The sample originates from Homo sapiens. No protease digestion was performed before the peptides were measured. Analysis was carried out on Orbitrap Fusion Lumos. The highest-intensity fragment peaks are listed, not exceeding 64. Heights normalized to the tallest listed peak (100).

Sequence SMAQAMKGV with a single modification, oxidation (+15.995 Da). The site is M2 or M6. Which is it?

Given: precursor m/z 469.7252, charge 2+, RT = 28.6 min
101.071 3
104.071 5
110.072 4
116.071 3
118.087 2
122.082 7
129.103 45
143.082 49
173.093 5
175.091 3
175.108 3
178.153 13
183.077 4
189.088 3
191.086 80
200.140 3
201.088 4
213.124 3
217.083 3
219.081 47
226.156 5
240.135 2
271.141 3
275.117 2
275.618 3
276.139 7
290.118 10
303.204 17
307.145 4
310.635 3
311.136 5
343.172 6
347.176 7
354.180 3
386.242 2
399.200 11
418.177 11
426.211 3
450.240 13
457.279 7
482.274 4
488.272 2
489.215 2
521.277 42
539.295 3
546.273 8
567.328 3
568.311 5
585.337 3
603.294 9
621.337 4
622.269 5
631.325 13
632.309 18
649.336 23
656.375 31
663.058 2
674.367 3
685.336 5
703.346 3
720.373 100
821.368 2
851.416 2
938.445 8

M6 is the site: SMAQAM(ox)KGV. Agreement with b_2 at 219.081, y_5 at 521.277 and y_7 at 720.373 is found for M6 but not for M2.

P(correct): 99%
Fragment matches:
- y_1, 118.09
- y_2, 175.11
- y_3, 303.20
- y_4, 450.24
- y_5, 521.28
- y_6, 649.34
- y_7, 720.37
- y_8, 851.42
- y_8++, 426.21
- b_2, 219.08
- b_3, 290.12
- b_4, 418.18
- b_5, 489.22
- b_8, 821.37
- y_4-CH4SO, 386.24
- y_5-CH4SO, 457.28
- y_6-CH4SO, 585.34
- y_6-NH3, 632.31
- y_7-CH4SO, 656.38
- y_7-NH3, 703.35
- a_2, 191.09
- p, 938.45
- internal-AQA, 271.14
- internal-M(ox)K, 276.14
- internal-AM(ox)K, 347.18
- Q immonium, 101.07